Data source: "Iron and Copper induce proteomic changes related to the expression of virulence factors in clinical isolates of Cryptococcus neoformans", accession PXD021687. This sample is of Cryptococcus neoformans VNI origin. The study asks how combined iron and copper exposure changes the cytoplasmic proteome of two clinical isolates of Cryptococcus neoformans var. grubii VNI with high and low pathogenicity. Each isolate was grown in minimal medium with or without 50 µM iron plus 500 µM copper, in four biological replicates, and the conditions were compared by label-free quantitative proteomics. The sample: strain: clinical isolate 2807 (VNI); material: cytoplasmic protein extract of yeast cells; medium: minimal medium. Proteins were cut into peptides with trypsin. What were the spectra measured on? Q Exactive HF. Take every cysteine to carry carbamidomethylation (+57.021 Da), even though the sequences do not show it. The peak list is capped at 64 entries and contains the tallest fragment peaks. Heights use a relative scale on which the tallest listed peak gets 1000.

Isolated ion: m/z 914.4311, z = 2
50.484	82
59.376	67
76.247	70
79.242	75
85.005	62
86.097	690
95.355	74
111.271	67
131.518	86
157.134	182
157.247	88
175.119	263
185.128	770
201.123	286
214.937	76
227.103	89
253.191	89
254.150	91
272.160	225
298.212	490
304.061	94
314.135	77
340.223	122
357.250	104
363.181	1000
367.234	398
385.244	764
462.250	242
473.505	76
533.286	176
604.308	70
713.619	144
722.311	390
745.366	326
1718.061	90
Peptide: IALSPEEDNNPDAVGMR, 99%
Mass error: +0.4 ppm; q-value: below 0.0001; Protein match: O-methyltransferase (CNAG_04195, J9VR65); Position in protein: 250-266; Neutral mass: 1826.848 Da; Stretches of unproven order: I1-A2, P5-N10, P11-D12, G15-M16
Marked peaks:
ion	m/z
y3	363.181
b2	185.128
b4	385.244
imm L/I	86.097
b3	298.212
b4-H2O	367.234
y13++	722.311
y7	745.366
LS internal	201.123
y1	175.119
y4	462.250
ALS internal	272.160
a2	157.134
y5	533.286
a4	357.250
ALS-H2O internal	254.150
PE internal	227.103
SPE internal	314.135